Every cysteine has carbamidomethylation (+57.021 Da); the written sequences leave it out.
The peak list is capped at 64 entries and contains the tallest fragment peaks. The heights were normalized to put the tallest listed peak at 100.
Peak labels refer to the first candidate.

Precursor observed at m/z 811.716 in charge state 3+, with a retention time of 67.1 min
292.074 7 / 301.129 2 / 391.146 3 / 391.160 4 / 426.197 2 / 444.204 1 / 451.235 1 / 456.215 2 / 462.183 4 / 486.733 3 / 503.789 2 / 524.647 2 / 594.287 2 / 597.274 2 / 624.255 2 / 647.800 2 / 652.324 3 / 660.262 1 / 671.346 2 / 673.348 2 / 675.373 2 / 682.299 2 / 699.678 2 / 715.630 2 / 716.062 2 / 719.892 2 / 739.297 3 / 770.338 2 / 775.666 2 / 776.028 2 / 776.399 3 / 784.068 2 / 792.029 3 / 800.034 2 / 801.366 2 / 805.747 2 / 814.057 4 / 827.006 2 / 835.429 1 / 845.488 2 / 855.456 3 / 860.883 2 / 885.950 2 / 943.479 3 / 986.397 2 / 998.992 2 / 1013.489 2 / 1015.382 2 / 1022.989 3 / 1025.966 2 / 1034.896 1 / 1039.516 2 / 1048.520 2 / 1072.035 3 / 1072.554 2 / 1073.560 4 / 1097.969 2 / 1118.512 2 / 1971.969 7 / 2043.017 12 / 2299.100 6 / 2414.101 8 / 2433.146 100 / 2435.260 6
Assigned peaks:
- 855.456: y8
- 1073.560: y10 +FA
- 835.429: y15++
- 885.950: y16++ +T
- 1971.969: y18 +SN
- 2043.017: y19 +A
- 292.074: b2 +MC
- 391.146: b3 +V
- 462.183: b4 +A
- 624.255: b11++
- 776.399: y14-NH3++
- 1013.489: y19-NH3++
- 2433.146: parent
Best hit: MCVASNTTMNHLFAGINADPLR (probable)
Modifications: only the fixed ones
Calculated mass: 2432.1399 Da
Bonds covered: 8 of 21
Observed mass: 2432.126 Da
Stretches of unproven order: M1-C2, S5-N6, T8-H11, F13-A14, G15-R22

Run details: Protease used: trypsin.